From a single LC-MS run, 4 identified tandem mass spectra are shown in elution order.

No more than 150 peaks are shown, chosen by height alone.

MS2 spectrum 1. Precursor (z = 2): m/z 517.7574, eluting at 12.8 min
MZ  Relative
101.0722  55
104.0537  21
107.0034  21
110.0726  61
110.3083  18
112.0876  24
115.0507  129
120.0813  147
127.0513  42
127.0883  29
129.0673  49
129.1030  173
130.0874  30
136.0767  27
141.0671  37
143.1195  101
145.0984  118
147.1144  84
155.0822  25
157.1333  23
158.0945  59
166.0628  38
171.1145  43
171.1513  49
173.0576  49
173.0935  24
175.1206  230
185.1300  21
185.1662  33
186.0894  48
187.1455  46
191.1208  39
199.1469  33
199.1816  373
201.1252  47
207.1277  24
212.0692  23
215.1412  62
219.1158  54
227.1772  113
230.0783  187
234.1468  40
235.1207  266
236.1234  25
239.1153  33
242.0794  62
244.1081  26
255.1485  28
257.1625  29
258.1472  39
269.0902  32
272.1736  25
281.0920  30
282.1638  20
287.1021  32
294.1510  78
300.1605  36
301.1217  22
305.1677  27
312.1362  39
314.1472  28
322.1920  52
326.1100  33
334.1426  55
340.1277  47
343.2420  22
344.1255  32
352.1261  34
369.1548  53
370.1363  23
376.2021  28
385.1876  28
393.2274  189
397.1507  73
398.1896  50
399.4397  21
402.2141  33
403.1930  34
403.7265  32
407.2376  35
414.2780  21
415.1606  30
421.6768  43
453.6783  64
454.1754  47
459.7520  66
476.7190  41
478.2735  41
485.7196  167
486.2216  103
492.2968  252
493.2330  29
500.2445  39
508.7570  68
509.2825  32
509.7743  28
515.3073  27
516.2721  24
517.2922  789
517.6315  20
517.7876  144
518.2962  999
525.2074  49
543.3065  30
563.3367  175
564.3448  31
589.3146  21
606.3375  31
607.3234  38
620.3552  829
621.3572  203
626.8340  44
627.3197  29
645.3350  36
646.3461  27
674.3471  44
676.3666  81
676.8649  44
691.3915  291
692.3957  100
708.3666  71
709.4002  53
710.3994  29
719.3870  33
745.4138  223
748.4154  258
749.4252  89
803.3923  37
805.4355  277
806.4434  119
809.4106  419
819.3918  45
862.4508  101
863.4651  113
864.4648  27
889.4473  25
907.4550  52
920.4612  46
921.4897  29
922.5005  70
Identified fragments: y1 +R = 175.1206, y2 +F = 322.1920, y3 +A = 393.2274, y4 +V = 492.2968, y5 +A = 563.3367, y6 +G = 620.3552, y7 +A = 691.3915, y8 +G = 748.4154, y9 +G = 805.4355, y10 +D = 920.4612, b2 +GG = 115.0507, b3 +D = 230.0783, b4 +G = 287.1021, b5 +G = 344.1255, b6 +A = 415.1606, y1-NH3 = 158.0945, y2-NH3 = 305.1677, y3-NH3 = 376.2021, b3-H2O = 212.0692, b4-H2O = 269.0902, b5-H2O = 326.1100, b6-H2O = 397.1507, b8-H2O = 525.2074, p-H2O^2 = 508.7570, internal GA-CO = 101.0722, internal GA = 129.0673, internal AV-CO = 143.1195, internal AV = 171.1145, internal GD = 173.0576, internal GGA = 186.0894, internal AF-CO = 191.1208, internal AF = 219.1158, imm(R-NH3) = 112.0876, imm(F) = 120.0813, y5 isotope = 564.3448, y6 isotope = 621.3572, y7 isotope = 692.3957, y8 isotope = 749.4252, y9 isotope = 806.4434
Possible peptides:
#1 GGDGGAGAVAFR | almost certain, 99%
Mods: none
Formula: C43H67N15O15
Monoisotopic mass: 1033.4941 Da
Explained intensity: 38%
Another precursor seems to contribute: IITTEAIM(+15.99)K/2 at m/z 518.29, with y1 = 147.1144, b2 = 227.1772, y2 = 294.1510, y3 = 407.2376, y4 = 478.2735, y6 = 708.3666, y7 = 809.4106, y8 = 922.5005

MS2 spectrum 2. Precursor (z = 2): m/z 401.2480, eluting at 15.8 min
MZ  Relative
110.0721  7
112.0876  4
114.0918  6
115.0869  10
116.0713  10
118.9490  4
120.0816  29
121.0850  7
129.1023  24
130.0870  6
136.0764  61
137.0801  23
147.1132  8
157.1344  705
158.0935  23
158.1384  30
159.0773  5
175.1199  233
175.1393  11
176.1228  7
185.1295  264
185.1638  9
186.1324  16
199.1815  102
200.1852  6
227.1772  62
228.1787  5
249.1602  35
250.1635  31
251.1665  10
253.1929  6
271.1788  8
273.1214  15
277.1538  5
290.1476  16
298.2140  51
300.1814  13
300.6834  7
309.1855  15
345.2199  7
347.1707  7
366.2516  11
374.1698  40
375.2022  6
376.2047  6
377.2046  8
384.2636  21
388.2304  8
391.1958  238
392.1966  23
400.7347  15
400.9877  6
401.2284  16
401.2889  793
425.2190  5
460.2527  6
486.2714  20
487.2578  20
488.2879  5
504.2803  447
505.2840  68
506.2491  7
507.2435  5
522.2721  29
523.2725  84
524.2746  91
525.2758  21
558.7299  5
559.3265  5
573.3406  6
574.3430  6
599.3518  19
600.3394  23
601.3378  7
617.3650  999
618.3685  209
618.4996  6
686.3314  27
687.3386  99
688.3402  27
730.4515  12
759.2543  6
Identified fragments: y1 +R = 175.1199, y2 +D = 290.1476, y3 +T = 391.1958, y4 +L = 504.2803, y5 +L = 617.3650, y5^2 = 309.1855, y6 +I = 730.4515, b2 +AI = 185.1295, b3 +L = 298.2140, y1-NH3 = 158.0935, y2-NH3 = 273.1214, y3-NH3 = 374.1698, y4-H2O = 486.2714, y4-NH3 = 487.2578, y5-H2O = 599.3518, y5-NH3 = 600.3394, y5-H2O^2 = 300.1814, a2 = 157.1344, internal IL-CO = 199.1815, internal IL = 227.1772, imm(R-NH3) = 112.0876, a2 isotope = 158.1384, y1 isotope = 176.1228, b2 isotope = 186.1324, internal IL-CO isotope = 200.1852, internal IL isotope = 228.1787, y5-H2O^2 isotope = 300.6834, y3 isotope = 392.1966, y4 isotope = 505.2840, y5-NH3 isotope = 601.3378, y5 isotope = 618.3685
Possible peptides:
#1 AILLTDR | almost certain, 99%
Mods: none
Formula: C35H64N10O11
Monoisotopic mass: 800.4756 Da
Explained intensity: 69%

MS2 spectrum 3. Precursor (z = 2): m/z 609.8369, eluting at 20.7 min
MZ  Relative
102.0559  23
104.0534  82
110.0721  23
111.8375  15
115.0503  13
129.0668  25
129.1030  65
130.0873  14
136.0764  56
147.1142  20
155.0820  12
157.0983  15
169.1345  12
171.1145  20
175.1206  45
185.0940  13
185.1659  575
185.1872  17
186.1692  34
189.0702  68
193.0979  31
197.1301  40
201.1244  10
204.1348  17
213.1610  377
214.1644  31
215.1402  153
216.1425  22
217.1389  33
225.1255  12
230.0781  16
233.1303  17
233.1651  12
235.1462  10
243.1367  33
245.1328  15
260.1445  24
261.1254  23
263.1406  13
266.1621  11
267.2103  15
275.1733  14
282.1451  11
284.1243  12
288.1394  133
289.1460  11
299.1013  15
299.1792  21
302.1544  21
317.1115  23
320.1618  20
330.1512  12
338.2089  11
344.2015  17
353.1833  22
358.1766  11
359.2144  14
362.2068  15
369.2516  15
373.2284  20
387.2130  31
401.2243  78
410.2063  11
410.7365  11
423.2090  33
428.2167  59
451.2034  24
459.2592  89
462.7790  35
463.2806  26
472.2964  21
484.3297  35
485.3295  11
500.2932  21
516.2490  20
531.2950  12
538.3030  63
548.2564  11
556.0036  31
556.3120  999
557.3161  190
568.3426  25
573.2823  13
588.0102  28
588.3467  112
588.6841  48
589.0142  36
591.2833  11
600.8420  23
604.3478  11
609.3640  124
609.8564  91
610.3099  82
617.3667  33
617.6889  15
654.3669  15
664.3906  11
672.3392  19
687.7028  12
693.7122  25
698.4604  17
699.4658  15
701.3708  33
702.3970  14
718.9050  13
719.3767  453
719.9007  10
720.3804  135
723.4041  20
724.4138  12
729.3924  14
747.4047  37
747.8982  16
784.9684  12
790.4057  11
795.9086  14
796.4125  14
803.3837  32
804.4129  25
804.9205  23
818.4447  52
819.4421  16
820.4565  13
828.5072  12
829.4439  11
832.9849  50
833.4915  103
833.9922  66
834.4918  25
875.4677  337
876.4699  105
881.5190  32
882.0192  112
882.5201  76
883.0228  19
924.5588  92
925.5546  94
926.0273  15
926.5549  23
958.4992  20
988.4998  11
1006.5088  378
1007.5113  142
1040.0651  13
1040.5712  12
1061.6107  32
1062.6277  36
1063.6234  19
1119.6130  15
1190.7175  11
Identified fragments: y1 +K = 147.1142, y2 +G = 204.1348, y3 +A = 275.1733, y4 +S = 362.2068, y5 +P = 459.2592, y6 +P = 556.3120, y7 +Y = 719.3767, y8 +V = 818.4447, y9 +G = 875.4677, y10 +M = 1006.5088, b2 +VI = 213.1610, b3 +M = 344.2015, b4 +G = 401.2243, b5 +V = 500.2932, y1-H2O = 129.1030, y1-NH3 = 130.0873, y6-H2O = 538.3030, y7-H2O = 701.3708, y10-H2O = 988.4998, a2 = 185.1659, a4 = 373.2284, a5 = 472.2964, internal AG = 129.0668, internal GV = 157.0983, internal PS = 185.0940, internal MG = 189.0702, internal IM-CO = 217.1389, internal YP-CO = 233.1303, internal VY-CO = 235.1462, internal IM = 245.1328, internal YP = 261.1254, internal VY = 263.1406, internal PPS = 282.1451, internal MGV = 288.1394, internal IMG = 302.1544, internal GVY = 320.1618, internal PPSA = 353.1833, internal YPP = 358.1766, internal PPSAG = 410.2063, internal MGVY = 451.2034, imm(M) = 104.0534, imm(Y) = 136.0764, a2 isotope = 186.1692, b2 isotope = 214.1644, internal MGV isotope = 289.1460, y6 isotope = 557.3161, y7 isotope = 720.3804, y8 isotope = 819.4421, y9 isotope = 876.4699, y10 isotope = 1007.5113
Possible peptides:
#1 VIMGVYPPSAGK | almost certain, 99%
Mods: none
Formula: C56H91N13O15S
Monoisotopic mass: 1217.6478 Da
Explained intensity: 63%
Another precursor seems to contribute: EILGGDSPPLQHKHPETLPLVR/4 at m/z 609.09, with y1 = 175.1206, b2 = 243.1367, y4 = 484.3297, y6 = 698.4604, y8 = 924.5588, y9 = 1061.6107

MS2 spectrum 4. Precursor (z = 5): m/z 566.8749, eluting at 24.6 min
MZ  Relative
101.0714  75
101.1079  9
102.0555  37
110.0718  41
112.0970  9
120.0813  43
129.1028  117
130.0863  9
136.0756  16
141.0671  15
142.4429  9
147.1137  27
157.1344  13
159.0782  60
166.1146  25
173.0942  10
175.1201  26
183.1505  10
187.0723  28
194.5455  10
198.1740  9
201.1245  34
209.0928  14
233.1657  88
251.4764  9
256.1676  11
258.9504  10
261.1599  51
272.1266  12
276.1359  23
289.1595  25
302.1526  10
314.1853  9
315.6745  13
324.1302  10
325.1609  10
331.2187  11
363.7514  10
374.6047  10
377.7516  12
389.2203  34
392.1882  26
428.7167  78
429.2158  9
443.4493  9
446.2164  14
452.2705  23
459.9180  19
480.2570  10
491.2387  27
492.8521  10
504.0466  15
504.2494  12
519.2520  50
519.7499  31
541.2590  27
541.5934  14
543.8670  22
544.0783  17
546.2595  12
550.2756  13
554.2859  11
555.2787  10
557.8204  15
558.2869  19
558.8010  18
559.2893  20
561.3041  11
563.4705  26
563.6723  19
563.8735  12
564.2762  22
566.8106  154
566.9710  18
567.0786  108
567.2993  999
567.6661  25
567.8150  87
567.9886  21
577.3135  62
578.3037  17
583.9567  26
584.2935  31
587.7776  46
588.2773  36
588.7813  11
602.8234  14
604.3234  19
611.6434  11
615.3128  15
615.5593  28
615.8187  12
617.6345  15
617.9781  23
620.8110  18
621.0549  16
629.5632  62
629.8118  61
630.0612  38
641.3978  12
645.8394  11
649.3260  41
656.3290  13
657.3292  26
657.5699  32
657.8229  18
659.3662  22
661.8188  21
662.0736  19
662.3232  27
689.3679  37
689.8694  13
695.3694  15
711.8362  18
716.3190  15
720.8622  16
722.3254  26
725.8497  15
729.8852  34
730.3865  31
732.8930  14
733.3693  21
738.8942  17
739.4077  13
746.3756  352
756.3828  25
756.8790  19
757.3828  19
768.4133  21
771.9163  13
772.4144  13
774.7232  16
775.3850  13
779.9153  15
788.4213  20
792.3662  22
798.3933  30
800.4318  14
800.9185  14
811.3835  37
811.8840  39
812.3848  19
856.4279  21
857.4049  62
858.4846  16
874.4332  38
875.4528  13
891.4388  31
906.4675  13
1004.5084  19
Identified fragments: y1 +R = 175.1201, y2 +R = 331.2187, y2^2 = 166.1146, y5^2 +SPD = 315.6745, y8^2 +FME = 519.2520, y9^2 +H = 587.7776, y9^3 = 392.1882, y11^2 +YL = 725.8497, y13^2 +GN = 811.3835, y13^3 = 541.2590, y14^3 +K = 583.9567, y15^3 +T = 617.6345, y23^5 = 543.8670, b2 +DA = 187.0723, a2 = 159.0782, p-NH3^5 = 563.4705, imm(K) = 101.1079, imm(E) = 102.0555, imm(H) = 110.0718, imm(F) = 120.0813, imm(Y) = 136.0756, y8^2 isotope = 519.7499, y13^3 isotope = 541.5934, p-NH3^5 isotope = 563.6723, p-NH3^5 2nd isotope = 563.8735, y14^3 isotope = 584.2935, y9^2 isotope = 588.2773, y9^2 2nd isotope = 588.7813, y13^2 isotope = 811.8840, y13^2 2nd isotope = 812.3848
Possible peptides:
#1 DAEGHEVELTKGNYLHFMESPDRR | highly likely, 90%
Mods: none
Formula: C121H184N36O41S
Monoisotopic mass: 2829.3140 Da
Explained intensity: 16%
Another precursor seems to contribute: LFQPPEEFK/2 at m/z 567.80, with y1 = 147.1137, b2 = 261.1599, b3 = 389.2203, y5 = 649.3260, y6 = 746.3756, y7 = 874.4332

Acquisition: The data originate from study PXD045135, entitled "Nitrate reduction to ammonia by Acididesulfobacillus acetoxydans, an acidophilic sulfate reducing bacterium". The sample was prepared from Acididesulfobacillus acetoxydans. Recorded for this sample: strain: DSM 29876; material: cells; medium: anoxic basal medium with glycerol and yeast extract; time: mid-exponential phase; treatment: nitrate as electron acceptor (20 mM nitrate). Protease used: trypsin. Acquired on Orbitrap Exploris 480 with HCD.